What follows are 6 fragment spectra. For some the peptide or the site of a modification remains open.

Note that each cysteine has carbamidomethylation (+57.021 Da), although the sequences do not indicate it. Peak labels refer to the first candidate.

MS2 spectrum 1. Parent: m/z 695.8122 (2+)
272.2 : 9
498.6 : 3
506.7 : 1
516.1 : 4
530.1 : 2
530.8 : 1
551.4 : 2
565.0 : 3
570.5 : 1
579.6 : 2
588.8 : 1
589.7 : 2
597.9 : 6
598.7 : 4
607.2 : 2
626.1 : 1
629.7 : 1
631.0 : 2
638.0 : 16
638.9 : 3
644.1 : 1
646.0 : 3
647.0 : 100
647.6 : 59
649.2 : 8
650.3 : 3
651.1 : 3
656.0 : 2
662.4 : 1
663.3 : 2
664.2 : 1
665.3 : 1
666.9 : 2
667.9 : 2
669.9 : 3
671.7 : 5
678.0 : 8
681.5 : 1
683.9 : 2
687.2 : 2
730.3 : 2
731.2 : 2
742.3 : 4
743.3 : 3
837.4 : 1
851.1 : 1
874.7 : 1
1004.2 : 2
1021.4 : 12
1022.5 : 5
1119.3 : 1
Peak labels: 272.2 (y2 +PR), 649.2 (y5 +PIS[Phospho]), 565.0 (y9(2+)), 742.3 (b6), 551.4 (y5-H3PO4), 516.1 (b5-H3PO4), 1021.4 (b9-H3PO4), 647.0 (precursor-H3PO4(2+)), 650.3 (y5+i), 1022.5 (b9-H3PO4+i)
Proposed peptide: YVSS[Phospho]PKPIS[Phospho]PR
ID confidence: low
Close rivals: YVS[Phospho]SPKPIS[Phospho]PR (very low)
The site of the modification is ambiguous.
Observed mass: 1389.610 Da

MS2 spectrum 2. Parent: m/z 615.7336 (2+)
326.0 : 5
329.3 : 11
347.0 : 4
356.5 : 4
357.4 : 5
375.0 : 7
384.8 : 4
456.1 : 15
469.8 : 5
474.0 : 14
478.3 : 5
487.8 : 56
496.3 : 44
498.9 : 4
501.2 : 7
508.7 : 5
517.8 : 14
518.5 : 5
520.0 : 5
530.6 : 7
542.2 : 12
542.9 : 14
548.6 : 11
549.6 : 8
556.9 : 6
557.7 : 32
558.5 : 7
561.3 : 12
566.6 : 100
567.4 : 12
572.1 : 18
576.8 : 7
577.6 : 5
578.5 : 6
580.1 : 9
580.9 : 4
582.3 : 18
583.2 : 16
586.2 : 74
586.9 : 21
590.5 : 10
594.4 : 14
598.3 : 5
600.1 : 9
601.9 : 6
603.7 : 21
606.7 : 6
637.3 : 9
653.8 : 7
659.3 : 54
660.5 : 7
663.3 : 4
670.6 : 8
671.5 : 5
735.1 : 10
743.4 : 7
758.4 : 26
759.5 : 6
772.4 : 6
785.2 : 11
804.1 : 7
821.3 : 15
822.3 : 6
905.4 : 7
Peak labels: 329.3 (y3 +PGR), 496.3 (y4 +S[Phospho]), 659.3 (y5 +Y), 758.4 (y6 +V), 905.4 (y7 +F), 561.3 (y5-H3PO4), 487.8 (y8-H3PO4(2+)), 637.3 (b6-H3PO4), 566.6 (precursor-H3PO4(2+)), 759.5 (y6+i)
Proposed peptide: ASS[Phospho]FVYS[Phospho]PGR
ID confidence: moderate
Close rivals: AS[Phospho]SFVYS[Phospho]PGR (very low)
The site of the modification is ambiguous.
Observed mass: 1229.453 Da

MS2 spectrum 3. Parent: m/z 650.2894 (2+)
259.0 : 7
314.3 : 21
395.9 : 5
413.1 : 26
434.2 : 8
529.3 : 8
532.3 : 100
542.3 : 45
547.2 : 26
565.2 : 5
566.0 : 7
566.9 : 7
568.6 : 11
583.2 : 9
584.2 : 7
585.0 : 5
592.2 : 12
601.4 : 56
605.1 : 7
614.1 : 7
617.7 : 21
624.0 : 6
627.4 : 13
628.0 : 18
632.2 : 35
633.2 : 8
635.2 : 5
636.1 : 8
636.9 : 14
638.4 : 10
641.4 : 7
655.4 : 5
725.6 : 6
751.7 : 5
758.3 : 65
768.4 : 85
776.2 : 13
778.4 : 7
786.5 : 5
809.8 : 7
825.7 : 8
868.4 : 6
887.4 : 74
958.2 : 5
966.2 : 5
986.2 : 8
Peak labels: 532.3 (y5), 758.3 (y7 +LL), 887.4 (y8 +E), 986.2 (y9 +V), 314.3 (b3 +AEL), 413.1 (b4 +V), 542.3 (b5 +E), 655.4 (b6 +L), 768.4 (b7 +L), 825.7 (b8 +G), 434.2 (y5-H3PO4), 547.2 (y6-H3PO4), 627.4 (a6 or y6-H2O), 601.4 (precursor-H3PO4(2+)), 641.4 (precursor-H2O(2+))
Proposed peptide: AELVELLGS[Phospho]DSS
ID confidence: low
Close rivals: AELVELLGSDS[Phospho]S (very low); AELVELLGSDSS[Phospho] (very low)
The site of the modification is ambiguous.
Observed mass: 1298.564 Da

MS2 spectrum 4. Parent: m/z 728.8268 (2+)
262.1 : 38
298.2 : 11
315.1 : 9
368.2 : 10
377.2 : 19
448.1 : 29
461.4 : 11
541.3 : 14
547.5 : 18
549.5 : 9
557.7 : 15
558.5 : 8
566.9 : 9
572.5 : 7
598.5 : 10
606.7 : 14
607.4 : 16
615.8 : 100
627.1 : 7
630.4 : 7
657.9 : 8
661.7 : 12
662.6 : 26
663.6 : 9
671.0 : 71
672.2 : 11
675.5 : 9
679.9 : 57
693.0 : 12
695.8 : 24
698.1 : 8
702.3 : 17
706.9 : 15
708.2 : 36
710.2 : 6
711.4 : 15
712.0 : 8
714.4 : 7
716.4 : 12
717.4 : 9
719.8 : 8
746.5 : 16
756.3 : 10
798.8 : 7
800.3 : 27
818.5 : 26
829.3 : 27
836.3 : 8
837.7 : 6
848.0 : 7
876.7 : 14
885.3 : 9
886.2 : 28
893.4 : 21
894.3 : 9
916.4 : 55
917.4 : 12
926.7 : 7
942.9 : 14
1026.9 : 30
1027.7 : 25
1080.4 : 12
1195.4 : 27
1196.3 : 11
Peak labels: 262.1 (y2 +SR), 377.2 (y3 +D), 448.1 (y4 +A), 547.5 (y5 +V), 662.6 (y6 +D), 829.3 (y7 +S[Phospho]), 916.4 (y8 +S), 615.8 (y10(2+) +WQ), 541.3 (b4), 1080.4 (b9), 1195.4 (b10 +D), 818.5 (y8-H3PO4), 893.4 (b7-NH3), 679.9 (precursor-H3PO4(2+)), 719.8 (precursor-H2O(2+)), 663.6 (y6+i), 894.3 (b7-NH3+i), 917.4 (y8+i), 1196.3 (b10+i)
Proposed peptide: LLWQSS[Phospho]DVADSR
ID confidence: high
Close rivals: LLWQS[Phospho]SDVADSR (very low)
The site of the modification is ambiguous.
Theoretical neutral mass: 1455.6395 Da
Observed mass: 1455.639 Da

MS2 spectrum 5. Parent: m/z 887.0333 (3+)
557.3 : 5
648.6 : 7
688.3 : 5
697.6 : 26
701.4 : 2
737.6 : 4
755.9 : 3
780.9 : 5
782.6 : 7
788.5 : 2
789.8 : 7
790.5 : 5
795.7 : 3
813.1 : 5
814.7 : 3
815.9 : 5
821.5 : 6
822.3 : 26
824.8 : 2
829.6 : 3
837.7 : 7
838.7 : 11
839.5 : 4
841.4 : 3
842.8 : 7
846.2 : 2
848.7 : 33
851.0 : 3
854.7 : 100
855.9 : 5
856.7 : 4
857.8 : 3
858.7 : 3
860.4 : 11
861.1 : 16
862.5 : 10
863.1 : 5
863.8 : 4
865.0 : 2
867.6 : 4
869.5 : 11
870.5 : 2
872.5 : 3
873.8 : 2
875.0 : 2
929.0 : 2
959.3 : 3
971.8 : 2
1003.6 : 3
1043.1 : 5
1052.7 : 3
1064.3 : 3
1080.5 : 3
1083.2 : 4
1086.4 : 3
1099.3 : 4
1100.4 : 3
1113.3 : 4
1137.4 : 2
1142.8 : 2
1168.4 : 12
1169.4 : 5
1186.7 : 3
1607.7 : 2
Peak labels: 557.3 (y5), 701.4 (y7 +GS), 697.6 (y13(2+)), 780.9 (y14(2+) +S[Phospho]), 1186.7 (y21(2+)), 1099.3 (b10), 1607.7 (b14), 841.4 (b8-NH3), 1168.4 (b11-H3PO4), 838.7 (b15-H3PO4(2+)), 959.3 (b18-H3PO4(2+)), 854.7 (precursor-H3PO4(3+)), 1169.4 (b11-H3PO4+i)
Proposed peptide: TDAFGDNHQLS[Phospho]PPFS[Phospho]PSGSPSTPR
ID confidence: high
Close rivals: TDAFGDNHQLS[Phospho]PPFSPS[Phospho]GSPSTPR (very low)
The site of the modification is ambiguous.
Theoretical neutral mass: 2658.0789 Da
Observed mass: 2658.078 Da

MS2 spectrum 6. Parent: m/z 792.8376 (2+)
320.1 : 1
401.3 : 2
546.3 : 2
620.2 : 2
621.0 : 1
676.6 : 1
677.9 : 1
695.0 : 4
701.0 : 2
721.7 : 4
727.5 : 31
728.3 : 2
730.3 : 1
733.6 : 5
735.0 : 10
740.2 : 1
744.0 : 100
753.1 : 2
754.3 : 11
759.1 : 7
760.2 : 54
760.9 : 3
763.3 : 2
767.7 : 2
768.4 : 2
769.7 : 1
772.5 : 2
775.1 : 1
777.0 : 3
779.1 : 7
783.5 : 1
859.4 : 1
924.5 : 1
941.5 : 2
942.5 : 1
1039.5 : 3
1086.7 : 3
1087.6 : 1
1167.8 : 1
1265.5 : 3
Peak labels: 401.3 (y3 +PER), 1039.5 (y9), 1265.5 (y11 +PE), 546.3 (b4), 730.3 (b6 +PS), 859.4 (b7 +E), 941.5 (y9-H3PO4), 1086.7 (b10-H3PO4), 744.0 (precursor-H3PO4(2+)), 1087.6 (b10-H3PO4+i)
Proposed peptide: YRPEPSETGS[Phospho]PER
ID confidence: high
Close rivals: YRPEPSET[Phospho]GSPER (very low)
The site of the modification is ambiguous.
Theoretical neutral mass: 1583.6617 Da
Observed mass: 1583.661 Da

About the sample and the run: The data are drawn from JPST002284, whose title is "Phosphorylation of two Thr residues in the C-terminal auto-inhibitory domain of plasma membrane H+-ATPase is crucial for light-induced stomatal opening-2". Source species: Arabidopsis thaliana. The proteins underwent trypsin digestion. Instrument for these spectra: LTQ Orbitrap. MS2 resolution: low (0.5 m/z tolerance).